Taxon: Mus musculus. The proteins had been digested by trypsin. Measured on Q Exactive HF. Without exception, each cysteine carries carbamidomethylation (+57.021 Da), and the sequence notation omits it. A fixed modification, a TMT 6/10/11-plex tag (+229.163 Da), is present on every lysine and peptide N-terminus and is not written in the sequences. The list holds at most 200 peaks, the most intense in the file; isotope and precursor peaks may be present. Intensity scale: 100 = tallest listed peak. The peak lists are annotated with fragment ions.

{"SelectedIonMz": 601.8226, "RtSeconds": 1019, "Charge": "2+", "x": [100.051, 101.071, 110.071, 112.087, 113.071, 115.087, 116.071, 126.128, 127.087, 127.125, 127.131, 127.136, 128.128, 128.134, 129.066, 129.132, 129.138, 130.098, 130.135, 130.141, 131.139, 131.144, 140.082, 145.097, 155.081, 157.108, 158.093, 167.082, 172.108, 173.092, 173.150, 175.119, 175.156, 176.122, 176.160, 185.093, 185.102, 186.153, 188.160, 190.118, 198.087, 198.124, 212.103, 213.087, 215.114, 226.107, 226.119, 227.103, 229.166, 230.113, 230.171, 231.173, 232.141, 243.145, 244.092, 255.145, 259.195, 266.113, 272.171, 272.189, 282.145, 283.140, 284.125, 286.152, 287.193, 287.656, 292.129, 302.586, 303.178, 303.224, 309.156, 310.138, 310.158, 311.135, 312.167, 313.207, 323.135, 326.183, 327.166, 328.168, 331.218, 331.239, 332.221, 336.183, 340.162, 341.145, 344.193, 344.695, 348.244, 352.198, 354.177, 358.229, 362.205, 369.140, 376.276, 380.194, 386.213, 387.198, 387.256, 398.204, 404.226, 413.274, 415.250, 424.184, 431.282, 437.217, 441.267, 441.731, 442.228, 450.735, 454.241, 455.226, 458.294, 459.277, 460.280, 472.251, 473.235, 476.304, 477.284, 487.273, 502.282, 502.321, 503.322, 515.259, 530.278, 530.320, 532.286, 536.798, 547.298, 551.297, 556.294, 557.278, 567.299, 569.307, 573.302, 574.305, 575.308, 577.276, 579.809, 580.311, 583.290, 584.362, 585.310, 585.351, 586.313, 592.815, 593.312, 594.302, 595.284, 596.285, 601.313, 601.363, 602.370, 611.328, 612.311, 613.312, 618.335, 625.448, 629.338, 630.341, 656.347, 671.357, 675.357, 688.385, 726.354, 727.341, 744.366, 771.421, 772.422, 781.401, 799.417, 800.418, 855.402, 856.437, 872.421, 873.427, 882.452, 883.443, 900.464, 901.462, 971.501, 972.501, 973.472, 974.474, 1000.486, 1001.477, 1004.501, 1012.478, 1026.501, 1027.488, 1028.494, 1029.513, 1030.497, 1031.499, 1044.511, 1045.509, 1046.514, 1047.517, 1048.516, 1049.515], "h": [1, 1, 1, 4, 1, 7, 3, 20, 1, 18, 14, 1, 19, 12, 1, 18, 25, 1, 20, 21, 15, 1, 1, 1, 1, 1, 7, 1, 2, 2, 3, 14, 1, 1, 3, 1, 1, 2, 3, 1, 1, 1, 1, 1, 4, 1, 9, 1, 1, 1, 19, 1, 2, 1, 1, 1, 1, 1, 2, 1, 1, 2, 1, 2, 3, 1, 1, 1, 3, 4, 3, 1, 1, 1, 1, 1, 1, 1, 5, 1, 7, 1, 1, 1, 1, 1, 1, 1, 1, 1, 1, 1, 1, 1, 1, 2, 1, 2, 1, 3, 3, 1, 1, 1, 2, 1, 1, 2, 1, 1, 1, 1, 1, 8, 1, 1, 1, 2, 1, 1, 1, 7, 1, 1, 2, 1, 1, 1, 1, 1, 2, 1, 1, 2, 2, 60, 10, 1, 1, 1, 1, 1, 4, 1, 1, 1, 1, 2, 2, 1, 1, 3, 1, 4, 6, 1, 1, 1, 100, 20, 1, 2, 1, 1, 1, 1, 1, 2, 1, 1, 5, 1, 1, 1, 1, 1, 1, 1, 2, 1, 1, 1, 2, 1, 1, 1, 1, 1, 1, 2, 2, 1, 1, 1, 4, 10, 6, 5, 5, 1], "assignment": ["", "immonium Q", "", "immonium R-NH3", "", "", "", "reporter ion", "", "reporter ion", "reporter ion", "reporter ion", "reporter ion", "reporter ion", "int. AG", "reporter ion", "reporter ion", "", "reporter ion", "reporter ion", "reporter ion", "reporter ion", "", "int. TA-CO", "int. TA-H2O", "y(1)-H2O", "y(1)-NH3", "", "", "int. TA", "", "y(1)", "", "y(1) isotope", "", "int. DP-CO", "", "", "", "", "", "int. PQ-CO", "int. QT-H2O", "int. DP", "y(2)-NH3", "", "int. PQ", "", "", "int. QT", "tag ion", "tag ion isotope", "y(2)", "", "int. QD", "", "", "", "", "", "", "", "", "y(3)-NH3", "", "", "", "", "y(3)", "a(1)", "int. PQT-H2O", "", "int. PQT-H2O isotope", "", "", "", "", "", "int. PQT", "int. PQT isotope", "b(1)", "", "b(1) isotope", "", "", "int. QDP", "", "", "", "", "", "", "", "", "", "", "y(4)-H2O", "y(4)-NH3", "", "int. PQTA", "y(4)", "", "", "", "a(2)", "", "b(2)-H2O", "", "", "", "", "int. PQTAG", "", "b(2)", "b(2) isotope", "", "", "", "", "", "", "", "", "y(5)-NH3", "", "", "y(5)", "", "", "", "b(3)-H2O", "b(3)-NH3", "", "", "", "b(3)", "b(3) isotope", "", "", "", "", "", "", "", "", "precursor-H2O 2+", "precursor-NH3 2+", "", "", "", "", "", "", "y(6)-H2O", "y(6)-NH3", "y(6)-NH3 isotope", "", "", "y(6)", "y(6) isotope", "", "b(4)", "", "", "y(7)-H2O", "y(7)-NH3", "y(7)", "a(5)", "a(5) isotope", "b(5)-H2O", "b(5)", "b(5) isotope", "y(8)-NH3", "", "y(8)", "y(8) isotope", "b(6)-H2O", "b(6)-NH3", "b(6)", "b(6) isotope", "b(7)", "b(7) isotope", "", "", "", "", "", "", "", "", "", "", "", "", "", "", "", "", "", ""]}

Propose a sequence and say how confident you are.
TQDPQTAGR
Confidence in the match: 99%